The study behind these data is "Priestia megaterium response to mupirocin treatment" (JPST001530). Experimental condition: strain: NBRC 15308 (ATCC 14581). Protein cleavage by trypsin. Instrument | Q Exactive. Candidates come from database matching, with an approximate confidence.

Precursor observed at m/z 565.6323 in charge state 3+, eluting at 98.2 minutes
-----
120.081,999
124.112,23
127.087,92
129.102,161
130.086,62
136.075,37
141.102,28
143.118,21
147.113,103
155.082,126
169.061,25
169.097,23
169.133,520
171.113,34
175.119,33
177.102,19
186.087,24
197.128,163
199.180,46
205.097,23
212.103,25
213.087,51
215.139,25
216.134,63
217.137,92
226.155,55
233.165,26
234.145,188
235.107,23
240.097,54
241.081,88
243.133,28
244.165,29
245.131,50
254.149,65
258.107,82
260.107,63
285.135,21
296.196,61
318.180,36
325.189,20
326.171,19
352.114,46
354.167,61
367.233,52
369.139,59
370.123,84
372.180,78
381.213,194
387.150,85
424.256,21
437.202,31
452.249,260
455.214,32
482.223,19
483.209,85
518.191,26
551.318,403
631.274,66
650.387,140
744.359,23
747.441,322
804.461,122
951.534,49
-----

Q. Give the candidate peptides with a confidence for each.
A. LMQEEIFGPVVAFSK - 99%

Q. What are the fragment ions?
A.
imm(F) 120.081
GP-CO internal 127.087
y1-H2O+ 129.102
y1-NH3+ 130.086
VA-CO internal 143.118
y1+ 147.113
GP internal 155.082
PV-CO internal 169.133
VA internal 171.113
FG-CO internal 177.102
PV internal 197.128
FG internal 205.097
EI-CO internal 215.139
y2-H2O+ 216.134
a2+ 217.137
y2+ 234.145
FS internal 235.107
QE-H2O internal 240.097
EI internal 243.133
b2+ 245.131
GPV internal 254.149
QE internal 258.107
MQ internal 260.107
PVV internal 296.196
IFG internal 318.180
PVVA internal 367.233
QEE-H2O internal 369.139
y3+ 381.213
QEE internal 387.150
y4+ 452.249
MQEE internal 518.191
y5+ 551.318
b5+ 631.274
y6+ 650.387
b6+ 744.359
y7+ 747.441
y8+ 804.461
y9+ 951.534

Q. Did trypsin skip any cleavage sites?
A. Zero.

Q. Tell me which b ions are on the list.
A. b2, b5 and b6.

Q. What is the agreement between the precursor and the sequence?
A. Referenced to the computed m/z of 565.6323, the error is +0.1 ppm.